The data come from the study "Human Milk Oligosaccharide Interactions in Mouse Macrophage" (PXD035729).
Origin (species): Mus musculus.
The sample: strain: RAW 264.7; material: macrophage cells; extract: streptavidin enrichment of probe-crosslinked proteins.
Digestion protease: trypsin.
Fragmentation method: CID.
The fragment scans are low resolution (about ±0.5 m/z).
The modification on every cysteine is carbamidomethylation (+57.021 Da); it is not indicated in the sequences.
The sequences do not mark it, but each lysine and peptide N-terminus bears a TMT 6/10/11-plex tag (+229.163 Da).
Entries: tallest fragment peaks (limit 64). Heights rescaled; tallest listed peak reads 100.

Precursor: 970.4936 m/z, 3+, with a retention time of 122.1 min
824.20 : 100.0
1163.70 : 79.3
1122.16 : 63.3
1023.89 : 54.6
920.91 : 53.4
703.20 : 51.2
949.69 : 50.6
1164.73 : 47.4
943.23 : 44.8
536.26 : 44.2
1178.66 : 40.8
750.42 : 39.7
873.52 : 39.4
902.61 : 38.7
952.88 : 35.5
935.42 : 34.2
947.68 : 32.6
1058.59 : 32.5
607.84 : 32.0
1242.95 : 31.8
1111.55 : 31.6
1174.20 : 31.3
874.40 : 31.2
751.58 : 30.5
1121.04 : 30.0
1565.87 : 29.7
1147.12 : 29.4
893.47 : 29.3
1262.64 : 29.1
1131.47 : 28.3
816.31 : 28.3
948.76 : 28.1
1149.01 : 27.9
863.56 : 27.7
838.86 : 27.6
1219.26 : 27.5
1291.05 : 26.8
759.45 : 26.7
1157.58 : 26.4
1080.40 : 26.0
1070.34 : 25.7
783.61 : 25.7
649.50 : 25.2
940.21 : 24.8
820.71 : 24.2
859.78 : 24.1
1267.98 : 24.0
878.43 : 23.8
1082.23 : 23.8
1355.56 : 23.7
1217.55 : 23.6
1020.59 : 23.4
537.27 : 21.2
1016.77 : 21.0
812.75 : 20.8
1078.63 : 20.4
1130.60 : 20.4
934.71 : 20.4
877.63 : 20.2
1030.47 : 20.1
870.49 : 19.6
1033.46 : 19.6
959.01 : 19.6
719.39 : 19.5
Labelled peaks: 824.20 (b11 2+), 1163.70 (y8), 1023.89 (b15 2+), 703.20 (b9 2+), 1164.73 (y8 M+1), 536.26 (y2), 750.42 (y4), 902.61 (b13 2+), 893.47 (b13-H2O 2+), 1262.64 (y9), 1131.47 (b17 2+), 863.56 (y5), 1080.40 (b16 2+), 649.50 (y3), 1267.98 (b19 2+), 878.43 (b5), 537.27 (y2 M+1), 1016.77 (y15 2+), 1130.60 (y17 2+), 870.49 (y19 3+)
Peptide candidates:
* AYWQ[Deamidated]VHM[Oxidation]DQLEVGNELTLCK	0.40
* AYWQVHM[Oxidation]DQ[Deamidated]LEVGNELTLCK	0.25
* AYWQVHM[Oxidation]DQLEVGNELTLCK as its M+1 isotope	0.20
* AYWQ[Deamidated]VH[Oxidation]MDQLEVGNELTLCK	0.05
Precursor neutral mass: 2908.459 Da